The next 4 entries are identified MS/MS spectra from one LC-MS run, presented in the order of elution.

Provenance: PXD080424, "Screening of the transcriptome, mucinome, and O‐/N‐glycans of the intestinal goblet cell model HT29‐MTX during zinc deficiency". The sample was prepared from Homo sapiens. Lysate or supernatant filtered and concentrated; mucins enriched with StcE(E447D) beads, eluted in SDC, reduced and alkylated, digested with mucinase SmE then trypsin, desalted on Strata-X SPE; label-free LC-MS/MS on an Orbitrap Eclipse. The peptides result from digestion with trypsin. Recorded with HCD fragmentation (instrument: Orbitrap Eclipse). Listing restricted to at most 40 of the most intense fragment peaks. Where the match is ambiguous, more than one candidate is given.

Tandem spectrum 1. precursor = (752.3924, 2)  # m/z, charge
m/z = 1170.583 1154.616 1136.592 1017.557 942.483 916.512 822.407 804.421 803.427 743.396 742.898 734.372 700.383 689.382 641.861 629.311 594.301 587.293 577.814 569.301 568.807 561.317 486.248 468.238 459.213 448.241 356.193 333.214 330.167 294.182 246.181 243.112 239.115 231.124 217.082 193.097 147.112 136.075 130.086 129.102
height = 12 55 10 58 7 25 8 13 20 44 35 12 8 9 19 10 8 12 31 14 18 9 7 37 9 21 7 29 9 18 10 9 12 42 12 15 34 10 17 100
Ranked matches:
1. GYKHTLNQIDSVK picked at isotope +1 (prob. 0.90)
Chemical formula: C66H107N19O21
Observed mass: 1502.770 Da (M+1 peak)
Order not shown by the fragments: G1-Y2
Assigned peaks: 129.102 y1-H2O | 1017.557 y9 | 1154.616 y10 | 743.396 precursor-NH3²⁺ | 468.238 b4-H2O | 742.898 precursor-H2O²⁺ | 147.112 y1 | 577.814 y10²⁺ | 333.214 y3 | 916.512 y8 | 448.241 y4 | 803.427 y7 | 641.861 y11²⁺ | 568.807 y10-H2O²⁺ | 130.086 y1-NH3 | 193.097 a2 | 569.301 y10-NH3²⁺ | 239.115 internal HT | 587.293 b5 | 1170.583 b10 | 246.181 y2 | 1136.592 y10-H2O | 136.075 Imm-Y | 629.311 b11²⁺ | 561.317 y5 | 689.382 y6 | 700.383 b6 | 486.248 b4 | 356.193 internal LNQ | 942.483 b8

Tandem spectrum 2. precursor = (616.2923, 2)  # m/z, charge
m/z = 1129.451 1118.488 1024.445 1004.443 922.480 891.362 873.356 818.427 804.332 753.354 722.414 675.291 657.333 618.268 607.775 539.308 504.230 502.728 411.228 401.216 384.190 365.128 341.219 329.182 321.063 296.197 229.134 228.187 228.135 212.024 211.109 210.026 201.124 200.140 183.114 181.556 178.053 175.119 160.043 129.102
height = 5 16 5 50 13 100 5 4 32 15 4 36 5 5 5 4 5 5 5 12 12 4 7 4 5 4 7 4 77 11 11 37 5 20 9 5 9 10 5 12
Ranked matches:
1. INISEGNCPER (prob. 0.99)
Chemical formula: C49H82N16O19S
Observed mass: 1230.570 Da
Order not shown by the fragments: N7-C8, P9-E10
Assigned peaks: 891.362 y8 | 228.135 b2 | 1004.443 y9 | 675.291 y6 | 804.332 y7 | 200.140 a2 | 1118.488 y10 | 384.190 y3-NH3 | 401.216 y3 | 211.109 b2-NH3 | 175.119 y1 | 183.114 internal IS-H2O | 341.219 b3 | 618.268 y5 | 873.356 y8-H2O | 502.728 y9²⁺ | 411.228 b4-NH3 | 607.775 precursor-NH3²⁺ | 201.124 internal IS

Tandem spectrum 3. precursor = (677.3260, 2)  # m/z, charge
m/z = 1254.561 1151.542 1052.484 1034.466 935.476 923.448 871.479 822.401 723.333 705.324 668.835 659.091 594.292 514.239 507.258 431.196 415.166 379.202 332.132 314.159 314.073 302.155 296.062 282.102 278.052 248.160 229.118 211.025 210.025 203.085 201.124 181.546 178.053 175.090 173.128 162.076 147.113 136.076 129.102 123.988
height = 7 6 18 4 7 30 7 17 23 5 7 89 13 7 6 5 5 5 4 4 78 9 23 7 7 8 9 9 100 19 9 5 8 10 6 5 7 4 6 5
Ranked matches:
1. VCVETVESGAMTK (prob. 0.99)
Chemical formula: C55H96N14O21S2
Observed mass: 1352.637 Da
Order not shown by the fragments: G9-A10
Assigned peaks: 923.448 y9 | 723.333 y7 | 203.085 b2 | 1052.484 y10 | 822.401 y8 | 594.292 y6 | 175.090 a2 | 302.155 b3 | 248.160 y2 | 514.239 b5-H2O | 147.113 y1 | 1254.561 y12 | 129.102 y1-H2O | 507.258 y5 | 1151.542 y11 | 379.202 y3 | 431.196 b4 | 705.324 y7-H2O | 1034.466 y10-H2O

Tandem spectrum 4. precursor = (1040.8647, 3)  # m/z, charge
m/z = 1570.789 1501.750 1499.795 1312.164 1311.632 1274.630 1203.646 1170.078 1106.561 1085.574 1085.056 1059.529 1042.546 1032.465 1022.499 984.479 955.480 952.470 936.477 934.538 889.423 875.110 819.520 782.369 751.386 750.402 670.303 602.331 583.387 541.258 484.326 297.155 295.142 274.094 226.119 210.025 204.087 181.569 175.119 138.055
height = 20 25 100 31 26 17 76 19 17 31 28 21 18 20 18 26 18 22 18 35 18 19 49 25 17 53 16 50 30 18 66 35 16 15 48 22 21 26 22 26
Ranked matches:
1. VASGPSPGEGISPQSAQAPQAPGDN(+0.98)HVVPVLR (prob. 0.90)
Chemical formula: C134H214N40O46
Observed mass: 3119.572 Da
Order not shown by the fragments: V1-E9, G10-I11, S12-A18, P19-A21, P22-D24, H26-V27, P29-L31
Assigned peaks: 1499.795 y14 | 1203.646 y11 | 484.326 y4 | 750.402 y14²⁺ | 602.331 y11²⁺ | 819.520 y7 | 226.119 internal PQ | 297.155 b4-H2O | 934.538 y8 | 583.387 y5 | 1085.056 y21²⁺ | 782.369 b9 | 952.470 b11 | 175.119 y1 | 541.258 internal PGEGIS